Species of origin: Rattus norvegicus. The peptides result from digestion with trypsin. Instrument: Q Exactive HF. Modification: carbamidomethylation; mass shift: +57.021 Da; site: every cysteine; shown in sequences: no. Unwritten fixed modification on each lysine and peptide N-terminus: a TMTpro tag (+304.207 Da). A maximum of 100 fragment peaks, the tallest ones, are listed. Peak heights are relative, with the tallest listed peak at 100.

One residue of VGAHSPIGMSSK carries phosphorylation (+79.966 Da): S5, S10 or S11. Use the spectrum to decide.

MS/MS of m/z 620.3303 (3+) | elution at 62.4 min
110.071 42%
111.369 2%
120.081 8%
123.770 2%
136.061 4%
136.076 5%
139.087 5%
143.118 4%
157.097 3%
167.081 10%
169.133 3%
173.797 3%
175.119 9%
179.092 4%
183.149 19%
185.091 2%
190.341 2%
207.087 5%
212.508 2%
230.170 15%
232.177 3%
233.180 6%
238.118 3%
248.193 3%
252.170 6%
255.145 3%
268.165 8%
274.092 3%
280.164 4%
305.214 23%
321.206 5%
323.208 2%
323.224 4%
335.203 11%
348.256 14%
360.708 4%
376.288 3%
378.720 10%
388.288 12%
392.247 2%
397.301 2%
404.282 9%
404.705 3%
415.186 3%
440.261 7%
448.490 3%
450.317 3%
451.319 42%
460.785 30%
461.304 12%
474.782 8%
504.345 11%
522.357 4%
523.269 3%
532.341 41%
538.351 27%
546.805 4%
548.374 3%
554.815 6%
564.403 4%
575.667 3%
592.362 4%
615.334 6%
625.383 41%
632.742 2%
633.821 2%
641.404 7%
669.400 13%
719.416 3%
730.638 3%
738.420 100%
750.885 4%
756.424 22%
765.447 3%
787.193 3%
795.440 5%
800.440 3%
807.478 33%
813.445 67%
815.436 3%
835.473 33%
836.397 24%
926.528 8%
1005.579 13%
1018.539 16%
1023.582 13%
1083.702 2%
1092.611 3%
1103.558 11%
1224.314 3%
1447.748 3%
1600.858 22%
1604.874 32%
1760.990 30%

The answer is S5, corresponding to VGAHS(ph)PIGMSSK. Fits S5, not S10: y3 at 625.383, y5 at 813.445 and y6 at 926.528. Compatible with y2 at 538.351, y3 at 625.383 and y5 at 813.445: S5. Not compatible: S11.

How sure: 0.99
Fragment annotation:
- 110.071: imm(H)
- 268.165: internal-PIG
- 305.214: intact tag
- 335.203: b4(2+)
- 376.288: a1
- 378.720: y4(2+)
- 404.282: b1
- 451.319: y1
- 461.304: b2
- 474.782: b7-98(2+)
- 504.345: a3
- 532.341: b3
- 538.351: y2
- 546.805: y8-98(2+)
- 615.334: y9-98(2+)
- 625.383: y3
- 641.404: a4
- 669.400: b4
- 738.420: b5-98
- 756.424: y4
- 795.440: y5-18
- 813.445: y5
- 835.473: b6-98
- 836.397: b5
- 926.528: y6
- 1005.579: b8-98
- 1023.582: y7
- 1092.611: y8-98
- 1103.558: b8